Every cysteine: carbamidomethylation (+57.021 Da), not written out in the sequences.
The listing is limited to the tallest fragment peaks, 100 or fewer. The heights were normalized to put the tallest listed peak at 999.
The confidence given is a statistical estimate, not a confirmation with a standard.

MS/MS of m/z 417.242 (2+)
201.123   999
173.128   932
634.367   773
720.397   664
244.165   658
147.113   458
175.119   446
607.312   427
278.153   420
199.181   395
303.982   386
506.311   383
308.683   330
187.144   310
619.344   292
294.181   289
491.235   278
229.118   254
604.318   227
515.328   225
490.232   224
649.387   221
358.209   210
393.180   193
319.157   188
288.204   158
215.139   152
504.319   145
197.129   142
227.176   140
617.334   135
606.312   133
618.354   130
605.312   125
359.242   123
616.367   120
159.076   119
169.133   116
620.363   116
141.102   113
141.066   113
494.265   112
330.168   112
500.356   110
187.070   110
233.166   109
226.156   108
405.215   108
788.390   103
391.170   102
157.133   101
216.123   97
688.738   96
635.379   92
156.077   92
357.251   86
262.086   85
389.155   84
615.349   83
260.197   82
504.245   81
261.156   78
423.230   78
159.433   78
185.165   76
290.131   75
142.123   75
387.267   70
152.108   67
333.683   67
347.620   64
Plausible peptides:
* LTDFLPK [0.99]
Modified residues: none; Elemental formula: C40H64N8O11; Explained intensity: 21%; Observed mass: 832.469 Da; Order not shown by the fragments: none
Fragment matches: 147.113 y1; 187.144 a2; 197.129 b2-H2O; 215.139 b2; 226.156 y2-H2O; 244.165 y2; 330.168 b3; 357.251 y3; 504.319 y4; 619.344 y5; 720.397 y6

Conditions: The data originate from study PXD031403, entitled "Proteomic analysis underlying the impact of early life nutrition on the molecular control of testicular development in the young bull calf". The sample comes from Bos taurus. Sample conditions: material: testes parenchyma. enzyme=trypsin. The peptide ions were fragmented by HCD; the mass spectrometer was Q Exactive.